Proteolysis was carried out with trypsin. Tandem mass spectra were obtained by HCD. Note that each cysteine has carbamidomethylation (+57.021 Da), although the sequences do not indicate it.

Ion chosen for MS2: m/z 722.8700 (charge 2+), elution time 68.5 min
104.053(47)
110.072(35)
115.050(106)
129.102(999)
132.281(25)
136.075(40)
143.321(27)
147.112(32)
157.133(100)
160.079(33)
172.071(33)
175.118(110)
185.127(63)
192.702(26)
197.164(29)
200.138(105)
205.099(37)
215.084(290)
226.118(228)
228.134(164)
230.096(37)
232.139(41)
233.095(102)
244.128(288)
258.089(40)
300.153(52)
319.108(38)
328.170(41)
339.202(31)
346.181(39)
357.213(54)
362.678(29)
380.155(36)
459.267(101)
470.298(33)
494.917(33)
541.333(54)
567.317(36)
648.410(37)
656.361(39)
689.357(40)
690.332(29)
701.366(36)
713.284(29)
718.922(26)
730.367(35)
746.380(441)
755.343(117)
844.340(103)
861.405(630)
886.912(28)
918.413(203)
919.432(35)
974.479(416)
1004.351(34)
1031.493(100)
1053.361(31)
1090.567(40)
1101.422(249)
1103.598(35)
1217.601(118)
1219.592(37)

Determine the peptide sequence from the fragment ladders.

Neutral precursor mass: 1443.725 Da, from m/z 722.8700 at charge 2+.

Here is the y series, read from the C-terminus and starting from water plus a proton (19.018):
y1 175.118: +156.100 = R
y2 232.139: +57.021 = G
y3 346.181: +114.042 = N
y4 459.267: +113.086 = L/I
y6 689.357: +230.090 = a gap consistent with E + T, or M + V
y7 746.380: +57.023 = G
y8 861.405: +115.025 = D
y9 974.479: +113.074 = L/I
y11 1217.601: +243.122 = a gap consistent with D + K, or R + S
Step from the last y ion to MH+: 227.13 = a gap consistent with A + R, or L/I + N, or Q + V

b series | from N-terminus | start H+ (1.007):
b ion 115.050: +114.043 = a mass that would fit N, or G + G
b ion 228.134: +113.084 = L/I

Result: [114.043]L[243.122]LDG[230.090]LNGR, incomplete where a mass is shown. Each L may be isoleucine.

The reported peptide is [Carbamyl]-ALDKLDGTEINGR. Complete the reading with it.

[Carbamyl]-A accounts for the 114.043 gap (calc. 114.043).
DK accounts for the 243.122 gap (calc. 243.122).
TE accounts for the 230.090 gap (calc. 230.090).
Its calculated mass is 1443.732 Da, and the precursor gives 1443.725.

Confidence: very high, 99%
Peak assignments: 115.050 = b1+ | 175.118 = y1+ | 200.138 = a2+ | 228.134 = b2+ | 232.139 = y2+ | 328.170 = y3-H2O+ | 346.181 = y3+ | 357.213 = int. LDK | 459.267 = y4+ | 470.298 = int. LDKL | 567.317 = b5-NH3+ | 689.357 = y6+ | 746.380 = y7+ | 861.405 = y8+ | 974.479 = y9+ | 1217.601 = y11+